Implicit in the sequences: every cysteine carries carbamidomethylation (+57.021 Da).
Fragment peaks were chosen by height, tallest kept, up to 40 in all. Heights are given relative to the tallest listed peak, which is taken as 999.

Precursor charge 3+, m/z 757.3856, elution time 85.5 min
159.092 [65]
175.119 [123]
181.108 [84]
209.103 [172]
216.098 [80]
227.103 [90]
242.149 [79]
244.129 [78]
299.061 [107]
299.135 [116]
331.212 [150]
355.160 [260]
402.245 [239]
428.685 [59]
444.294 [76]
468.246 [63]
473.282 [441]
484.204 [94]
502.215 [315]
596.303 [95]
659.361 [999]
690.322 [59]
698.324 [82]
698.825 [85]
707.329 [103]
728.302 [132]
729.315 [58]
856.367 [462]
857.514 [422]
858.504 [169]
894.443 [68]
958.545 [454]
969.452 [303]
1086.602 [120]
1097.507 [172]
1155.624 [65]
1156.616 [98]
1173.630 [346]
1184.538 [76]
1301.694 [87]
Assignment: KDEEPEQIQSQTVVWAAGVR (near certain)
Modifications: none; Formula: C98H156N28O34; Theoretical neutral mass: 2269.1339 Da; Precursor error: +0.5 ppm; Intensity explained: 81%; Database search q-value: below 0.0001; From protein: NAD-disulfide oxidoreductase (BATR1942_13880, A0ABM5M0M1); Observed mass: 2269.135 Da; Stretches of unproven order: K1-D2, P5-E6, G18-V19
Ion assignments:
175.119,y1
331.212,y3
402.245,y4
473.282,y5
659.361,y6
958.545,y9
1086.602,y10
1173.630,y11
1301.694,y12
244.129,b2
502.215,b4
728.302,b6
856.367,b7
428.685,b7^2+
969.452,b8
1097.507,b9
1184.538,b10
707.329,b12^2+
1155.624,y11-H2O
1156.616,y11-NH3
227.103,b2-NH3
355.160,b3-H2O
484.204,b4-H2O
698.324,b12-H2O^2+
216.098,internal QS
242.149,internal QI
468.246,internal PEQI
596.303,internal PEQIQ
159.092,immonium W
698.825,b12-H2O^2+ iso1

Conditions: The biological material was derived from Bacillus atrophaeus ATCC 9372. Recorded for this sample: strain: ATCC 9372; material: spores; extract: SDS-PAGE single band, trypsin digest. Protein cleavage by trypsin. The measurements were made on Q Exactive HF.